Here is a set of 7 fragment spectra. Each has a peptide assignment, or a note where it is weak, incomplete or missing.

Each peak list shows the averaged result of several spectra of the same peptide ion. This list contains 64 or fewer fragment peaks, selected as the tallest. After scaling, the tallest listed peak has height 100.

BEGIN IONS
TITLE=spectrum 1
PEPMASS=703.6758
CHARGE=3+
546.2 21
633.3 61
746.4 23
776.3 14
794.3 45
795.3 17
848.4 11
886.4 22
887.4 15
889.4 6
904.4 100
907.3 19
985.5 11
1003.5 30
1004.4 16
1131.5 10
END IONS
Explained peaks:
  546.2 y5+
  633.3 y6+
  746.4 y7+
  904.4 y9+
  1003.5 y10+
  1131.5 y11+
  794.3 b7+
  907.3 b8+
  886.4 y9-H2O+
  985.5 y10-H2O+
  776.3 b7-H2O+
  889.4 b8-H2O+
  795.3 b7+ M+1
  1004.4 y10+ M+1
First choice: M[Oxidation]ISTSEEIAQVGTISANGER
How sure: probable
Close rivals: none found
Explained intensity: 94%
Order not fixed by the main ion series: M1-E7, G12-T13, A16-R20

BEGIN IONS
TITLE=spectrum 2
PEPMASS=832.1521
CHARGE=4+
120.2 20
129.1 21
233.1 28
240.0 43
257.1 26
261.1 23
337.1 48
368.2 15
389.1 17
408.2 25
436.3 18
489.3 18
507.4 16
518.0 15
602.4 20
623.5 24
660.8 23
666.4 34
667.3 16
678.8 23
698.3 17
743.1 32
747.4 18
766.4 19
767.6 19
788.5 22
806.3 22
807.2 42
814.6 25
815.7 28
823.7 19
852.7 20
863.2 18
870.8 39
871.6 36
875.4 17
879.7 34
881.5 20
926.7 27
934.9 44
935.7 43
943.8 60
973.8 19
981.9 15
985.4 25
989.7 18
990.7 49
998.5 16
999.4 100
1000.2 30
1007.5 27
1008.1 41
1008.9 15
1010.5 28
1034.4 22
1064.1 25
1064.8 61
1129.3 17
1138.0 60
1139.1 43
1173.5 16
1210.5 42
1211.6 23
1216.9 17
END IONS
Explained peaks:
  489.3 y4+
  602.4 y5+
  852.7 y7+
  989.7 y8+
  623.5 y10++
  815.7 y13++
  943.8 y15++
  1008.1 y16++
  1064.8 y17++
  1138.0 y18++
  1173.5 y19++
  1216.9 y20++
  261.1 b2+
  389.1 b3+
  806.3 b7+
  129.1 y1-H2O+
  1129.3 y18-H2O++
  875.4 b8-H2O+
  1034.4 b10-NH3+
  233.1 a2+
  120.2 immonium F
First choice: MEQQSSDSSAFLQQQ[Deamidated]QQQQQHHLLQLTK
How sure: outside chance
Close rivals: MEQQSSDSSAFLQQQQQQ[Deamidated]QQHHLLQLTK [outside chance]; MEQQSSDSSAFLQQ[Deamidated]QQQQQQHHLLQLTK [outside chance]; MEQQSSDSSAFLQQQQ[Deamidated]QQQQHHLLQLTK [outside chance]
Positional isomers that this scan does not fully resolve.

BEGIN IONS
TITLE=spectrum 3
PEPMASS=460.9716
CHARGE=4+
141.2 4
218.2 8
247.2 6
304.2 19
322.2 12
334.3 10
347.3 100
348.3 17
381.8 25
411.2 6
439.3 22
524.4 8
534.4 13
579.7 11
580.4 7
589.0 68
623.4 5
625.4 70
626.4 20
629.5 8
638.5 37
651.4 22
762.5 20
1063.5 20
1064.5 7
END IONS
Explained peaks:
  347.3 y3+
  625.4 y5+
  762.5 y6+
  381.8 y6++
  439.3 y7++
  1063.5 y9+
  589.0 y10++
  638.5 y11++
  579.7 y10-H2O++
  629.5 y11-H2O++
  411.2 b4-H2O+
  304.2 a3+
  626.4 y5+ M+1
  1064.5 y9+ M+1
First choice: MLSPHVLGEDHYN[Deamidated]TAR
How sure: probable
Close rivals: none found
Explained intensity: 79%
Order not fixed by the main ion series: M1-H5, G8-E9, Y12-N13, T14-R16

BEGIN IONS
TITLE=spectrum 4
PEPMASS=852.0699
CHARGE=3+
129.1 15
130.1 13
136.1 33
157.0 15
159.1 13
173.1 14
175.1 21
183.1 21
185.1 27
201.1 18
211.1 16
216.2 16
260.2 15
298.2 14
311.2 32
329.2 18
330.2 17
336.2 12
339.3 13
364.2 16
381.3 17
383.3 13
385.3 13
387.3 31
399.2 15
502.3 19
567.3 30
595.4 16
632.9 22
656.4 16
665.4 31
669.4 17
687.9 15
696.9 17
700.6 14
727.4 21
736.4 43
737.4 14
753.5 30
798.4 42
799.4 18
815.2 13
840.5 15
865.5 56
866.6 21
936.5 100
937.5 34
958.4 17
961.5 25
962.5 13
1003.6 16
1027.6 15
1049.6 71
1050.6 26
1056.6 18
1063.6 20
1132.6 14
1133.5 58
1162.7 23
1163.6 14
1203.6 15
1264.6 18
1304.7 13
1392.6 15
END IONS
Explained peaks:
  175.1 y1+
  387.3 y3+
  502.3 y4+
  665.4 y5+
  736.4 y6+
  865.5 y7+
  936.5 y8+
  1049.6 y9+
  1162.7 y10+
  669.4 b6+
  798.4 b7+
  961.5 b8+
  1133.5 b10+
  567.3 b10++
  1264.6 b11+
  632.9 b11++
  1392.6 b12+
  696.9 b12++
  753.5 b13++
  687.9 b12-H2O++
  136.1 immonium Y
  737.4 y6+ M+1
  799.4 b7+ M+1
  866.6 y7+ M+1
  937.5 y8+ M+1
  962.5 b8+ M+1
  1050.6 y9+ M+1
  1163.6 y10+ M+1
First choice: M[Oxidation]VHN[Deamidated]GIEYGDMQLIAEAYDVLR
How sure: secure
Close rivals: none found
Explained intensity: 60%
Order not fixed by the main ion series: M1-I6, G9-D10, V20-L21

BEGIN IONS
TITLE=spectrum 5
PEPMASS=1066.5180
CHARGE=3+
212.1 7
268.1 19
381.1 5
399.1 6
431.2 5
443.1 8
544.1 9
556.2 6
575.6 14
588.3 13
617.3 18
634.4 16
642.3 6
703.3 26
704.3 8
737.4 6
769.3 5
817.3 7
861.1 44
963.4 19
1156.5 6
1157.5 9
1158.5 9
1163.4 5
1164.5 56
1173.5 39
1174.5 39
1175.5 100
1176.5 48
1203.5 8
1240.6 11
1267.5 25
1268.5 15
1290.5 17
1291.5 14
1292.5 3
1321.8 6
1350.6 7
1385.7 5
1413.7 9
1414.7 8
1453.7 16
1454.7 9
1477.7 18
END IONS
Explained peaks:
  703.3 y7+
  963.4 y9+
  1175.5 y11+
  588.3 y11++
  1290.5 y12+
  1453.7 y13+
  861.1 y16++
  1267.5 b10+
  634.4 b10++
  1477.7 b12+
  544.1 y5-NH3+
  1157.5 y11-H2O+
  1158.5 y11-NH3+
  381.1 b3-NH3+
  704.3 y7+ M+1
  1176.5 y11+ M+1
  1268.5 b10+ M+1
  1291.5 y12+ M+1
  1454.7 y13+ M+1
First choice: QLRPYM[Oxidation]ESM[Oxidation]VPLPGIYDPDFIAANQGSR
How sure: probable
Close rivals: none found
Explained intensity: 58%
Order not fixed by the main ion series: Q1-V10, P11-L12, P13-I15, P18-D19, F20-I21, A22-R28

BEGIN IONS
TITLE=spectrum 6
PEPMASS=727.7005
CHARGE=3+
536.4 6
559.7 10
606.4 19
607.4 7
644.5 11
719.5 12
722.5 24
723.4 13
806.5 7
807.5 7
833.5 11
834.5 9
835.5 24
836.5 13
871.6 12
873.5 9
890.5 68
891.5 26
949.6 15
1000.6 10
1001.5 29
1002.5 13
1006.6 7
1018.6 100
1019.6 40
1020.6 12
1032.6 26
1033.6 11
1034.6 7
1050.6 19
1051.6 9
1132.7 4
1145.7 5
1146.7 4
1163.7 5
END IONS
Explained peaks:
  606.4 y4+
  719.5 y5+
  833.5 y6+
  890.5 y7+
  1018.6 y8+
  536.4 b5+
  722.5 b7+
  835.5 b8+
  1050.6 b10+
  1163.7 b11+
  873.5 y7-NH3+
  1000.6 y8-H2O+
  1001.5 y8-NH3+
  1032.6 b10-H2O+
  1145.7 b11-H2O+
  807.5 a8+
  949.6 b9+ or y16++
  607.4 y4+ M+1
  723.4 b7+ M+1
  836.5 b8+ M+1
  891.5 y7+ M+1
  1002.5 y8-NH3+ M+1
  1019.6 y8+ M+1
  1033.6 b10-H2O+ M+1
  1051.6 b10+ M+1
First choice: LLGHN[Deamidated]GEINTIQGNLNWMR
How sure: secure
Close rivals: none found
Explained intensity: 86%
Order not fixed by the main ion series: L1-N5, G6-E7, N9-T10, N16-R19

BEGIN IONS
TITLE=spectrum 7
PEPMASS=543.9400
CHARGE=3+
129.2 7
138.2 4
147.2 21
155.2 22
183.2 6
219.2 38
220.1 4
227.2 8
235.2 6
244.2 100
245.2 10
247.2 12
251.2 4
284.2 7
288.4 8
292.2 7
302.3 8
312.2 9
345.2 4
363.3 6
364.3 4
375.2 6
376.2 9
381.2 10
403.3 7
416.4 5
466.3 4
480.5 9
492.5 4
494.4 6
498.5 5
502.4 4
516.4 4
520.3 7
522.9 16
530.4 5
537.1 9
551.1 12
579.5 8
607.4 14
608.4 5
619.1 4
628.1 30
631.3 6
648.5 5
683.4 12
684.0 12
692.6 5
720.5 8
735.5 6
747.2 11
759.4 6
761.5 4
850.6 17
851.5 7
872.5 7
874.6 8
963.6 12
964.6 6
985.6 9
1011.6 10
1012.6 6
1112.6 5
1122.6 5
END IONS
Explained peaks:
  147.2 y1+
  244.2 y2+
  381.2 y3+
  494.4 y4+
  607.4 y5+
  735.5 y6+
  850.6 y7+
  963.6 y8+
  551.1 y9++
  579.5 y10++
  628.1 y11++
  692.6 y12++
  247.2 b2+
  376.2 b3+
  530.4 b5+
  129.2 y1-H2O+
  227.2 y2-NH3+
  363.3 y3-H2O+
  683.4 y12-H2O++
  219.2 a2+
  502.4 a5+
  608.4 y5+ M+1
  851.5 y7+ M+1
  964.6 y8+ M+1
First choice: M[Oxidation]VEPGHLDQLLHPQ
How sure: secure
Close rivals: none found
Explained intensity: 56%
Order not fixed by the main ion series: M1-V2

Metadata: Species sampled: Zea mays. Precursors were fragmented using HCD. Low-resolution MS/MS; allow 0.5 m/z on fragment masses.